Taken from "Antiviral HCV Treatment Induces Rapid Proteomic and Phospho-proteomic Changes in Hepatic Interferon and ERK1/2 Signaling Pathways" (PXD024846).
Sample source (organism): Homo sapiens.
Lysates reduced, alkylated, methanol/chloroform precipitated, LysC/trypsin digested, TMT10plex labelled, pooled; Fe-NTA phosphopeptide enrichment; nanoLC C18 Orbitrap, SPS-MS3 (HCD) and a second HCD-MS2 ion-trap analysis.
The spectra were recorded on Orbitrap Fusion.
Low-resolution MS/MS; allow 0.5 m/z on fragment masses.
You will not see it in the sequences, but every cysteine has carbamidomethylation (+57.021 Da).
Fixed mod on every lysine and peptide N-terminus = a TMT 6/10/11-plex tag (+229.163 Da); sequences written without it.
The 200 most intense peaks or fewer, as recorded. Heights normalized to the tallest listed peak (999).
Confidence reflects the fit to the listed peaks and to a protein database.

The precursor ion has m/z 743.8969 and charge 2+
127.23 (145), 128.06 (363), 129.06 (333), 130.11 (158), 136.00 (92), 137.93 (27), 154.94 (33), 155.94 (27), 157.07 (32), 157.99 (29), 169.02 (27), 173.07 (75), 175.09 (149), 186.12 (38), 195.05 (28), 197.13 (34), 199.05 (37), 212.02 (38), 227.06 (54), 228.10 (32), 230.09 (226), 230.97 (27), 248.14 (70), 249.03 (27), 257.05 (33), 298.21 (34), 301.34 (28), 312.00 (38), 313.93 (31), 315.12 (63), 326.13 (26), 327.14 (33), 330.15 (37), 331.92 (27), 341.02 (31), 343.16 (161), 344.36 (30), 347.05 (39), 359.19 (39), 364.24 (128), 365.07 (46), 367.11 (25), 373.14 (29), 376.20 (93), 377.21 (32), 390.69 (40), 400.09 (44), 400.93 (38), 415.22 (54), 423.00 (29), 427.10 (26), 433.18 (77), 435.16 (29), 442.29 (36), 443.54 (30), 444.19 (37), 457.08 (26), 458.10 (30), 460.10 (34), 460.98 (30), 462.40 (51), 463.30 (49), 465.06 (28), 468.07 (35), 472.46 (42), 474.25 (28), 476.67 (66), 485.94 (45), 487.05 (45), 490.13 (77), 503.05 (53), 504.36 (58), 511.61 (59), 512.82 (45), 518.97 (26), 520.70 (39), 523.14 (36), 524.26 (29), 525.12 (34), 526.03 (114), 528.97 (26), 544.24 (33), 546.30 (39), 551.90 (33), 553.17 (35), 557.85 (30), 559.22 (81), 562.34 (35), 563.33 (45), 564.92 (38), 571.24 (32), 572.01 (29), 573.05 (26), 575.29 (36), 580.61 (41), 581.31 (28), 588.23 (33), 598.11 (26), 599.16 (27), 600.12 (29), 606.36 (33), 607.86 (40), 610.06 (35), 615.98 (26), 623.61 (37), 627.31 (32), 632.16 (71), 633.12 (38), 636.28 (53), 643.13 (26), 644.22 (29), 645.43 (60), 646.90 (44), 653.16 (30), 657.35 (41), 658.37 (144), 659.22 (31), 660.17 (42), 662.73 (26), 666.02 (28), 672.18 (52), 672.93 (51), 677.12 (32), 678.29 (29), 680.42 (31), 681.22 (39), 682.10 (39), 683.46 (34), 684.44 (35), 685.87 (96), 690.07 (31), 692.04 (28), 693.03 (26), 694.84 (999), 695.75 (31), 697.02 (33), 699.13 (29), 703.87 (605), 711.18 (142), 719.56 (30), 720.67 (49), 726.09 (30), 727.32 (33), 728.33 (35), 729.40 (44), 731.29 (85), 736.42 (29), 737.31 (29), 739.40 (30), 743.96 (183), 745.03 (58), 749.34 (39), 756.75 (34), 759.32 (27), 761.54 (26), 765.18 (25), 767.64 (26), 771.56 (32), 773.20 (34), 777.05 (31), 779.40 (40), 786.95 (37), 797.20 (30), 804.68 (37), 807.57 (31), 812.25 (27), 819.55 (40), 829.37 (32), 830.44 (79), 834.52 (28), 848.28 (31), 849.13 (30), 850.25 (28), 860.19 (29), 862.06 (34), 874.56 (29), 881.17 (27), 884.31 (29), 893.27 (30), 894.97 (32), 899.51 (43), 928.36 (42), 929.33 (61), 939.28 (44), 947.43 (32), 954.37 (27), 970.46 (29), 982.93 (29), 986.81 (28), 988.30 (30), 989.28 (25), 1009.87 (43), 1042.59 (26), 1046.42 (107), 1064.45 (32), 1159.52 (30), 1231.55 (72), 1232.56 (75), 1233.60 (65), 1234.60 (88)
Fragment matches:
175.09 → y1
347.05 → y3
658.37 → y6
343.16 → b1
657.35 → b3
829.37 → b5
928.36 → b6
899.51 → y9-H3PO4
1046.42 → y10-H3PO4
731.29 → b5-H3PO4
1042.59 → b8-H3PO4
559.22 → y5 or b3-H3PO4
694.84 → parent-H3PO4^2
659.22 → y6 iso1
Best candidate: LFS[Phospho]GDVVLTAR (prob. 99%)
PTMs: phosphorylation on S3
Chemical formula: C61[13C]4H109N15[15N]O21P
Calculated mass: 1485.7795 Da
Precursor mass error: -0.2 ppm
Explained intensity: 18%
Bond coverage: 6 of 10
Source protein: Carbonyl reductase [NADPH] 1 (CBR1, P16152)
Location: 28-38
Taxon: Homo sapiens
Observed mass: 1485.779 Da
Order not shown by the fragments: F2-S3, G4-D5, V7-L8, T9-A10